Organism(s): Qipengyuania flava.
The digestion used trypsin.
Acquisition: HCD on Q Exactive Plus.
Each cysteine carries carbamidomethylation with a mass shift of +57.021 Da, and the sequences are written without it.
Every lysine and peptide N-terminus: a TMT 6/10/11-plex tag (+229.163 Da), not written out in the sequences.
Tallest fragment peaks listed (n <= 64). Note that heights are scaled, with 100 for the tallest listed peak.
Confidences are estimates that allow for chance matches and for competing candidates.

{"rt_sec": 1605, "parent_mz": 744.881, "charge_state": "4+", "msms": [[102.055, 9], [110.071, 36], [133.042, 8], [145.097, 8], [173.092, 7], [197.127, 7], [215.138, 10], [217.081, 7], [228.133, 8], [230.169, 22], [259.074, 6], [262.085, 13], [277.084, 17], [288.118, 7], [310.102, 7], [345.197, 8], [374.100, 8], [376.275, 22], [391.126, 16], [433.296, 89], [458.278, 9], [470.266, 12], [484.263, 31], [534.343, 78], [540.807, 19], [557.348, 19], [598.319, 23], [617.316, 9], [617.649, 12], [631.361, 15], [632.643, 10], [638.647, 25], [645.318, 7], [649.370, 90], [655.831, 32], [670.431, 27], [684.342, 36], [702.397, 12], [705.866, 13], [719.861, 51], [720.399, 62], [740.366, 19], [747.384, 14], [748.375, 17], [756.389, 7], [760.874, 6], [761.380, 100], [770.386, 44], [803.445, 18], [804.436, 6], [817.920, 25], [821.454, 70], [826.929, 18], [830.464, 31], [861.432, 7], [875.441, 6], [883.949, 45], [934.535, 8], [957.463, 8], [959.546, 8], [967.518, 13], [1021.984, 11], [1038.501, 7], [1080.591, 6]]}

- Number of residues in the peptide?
  23 residues long.

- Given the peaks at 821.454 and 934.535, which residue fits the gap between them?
  The spacing comes out at 113.081. That corresponds to leucine or isoleucine (L/I), residue mass 113.084.

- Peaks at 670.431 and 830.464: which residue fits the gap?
  Gap 160.033: cysteine (C) with carbamidomethylation, residue mass 160.031.

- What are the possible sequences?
  DLVICHLDDGATLNM[Oxidation]ELTADTGK
ID confidence: 0.99
Alternative assignments: n/a

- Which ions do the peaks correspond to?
  Imm-E (102.055); Imm-H (110.071); Imm-C(cam) (133.042); int. AT-CO (145.097); int. AT (173.092); int. TL-H2O (197.127); int. TL (215.138); int. DT (217.081); int. LN (228.133); whole tag (230.169); int. M[Oxidation]E-H2O (259.074); int. NM[Oxidation] (262.085); int. M[Oxidation]E (277.084); int. TAD (288.118); b1 (345.197); y1 (376.275); int. NM[Oxidation]E (391.126); y2 (433.296); b2 (458.278); b6++ (484.263); y3 (534.343); b7++ (540.807); b3 (557.348); b8++ (598.319); y4-H2O (631.361); y4 (649.370); b9++ (655.831); b4 (670.431); b10++ (684.342); y5-H2O (702.397); b11++ (719.861); y5 (720.399); b12-H2O++ (761.380); b12++ (770.386); y6-H2O (803.445); b13-H2O++ (817.920); y6 (821.454); b13++ (826.929); b5 (830.464); b14-NH3++ (875.441); b14++ (883.949); y7 (934.535); b15++ (957.463); b6 (967.518); b16++ (1021.984)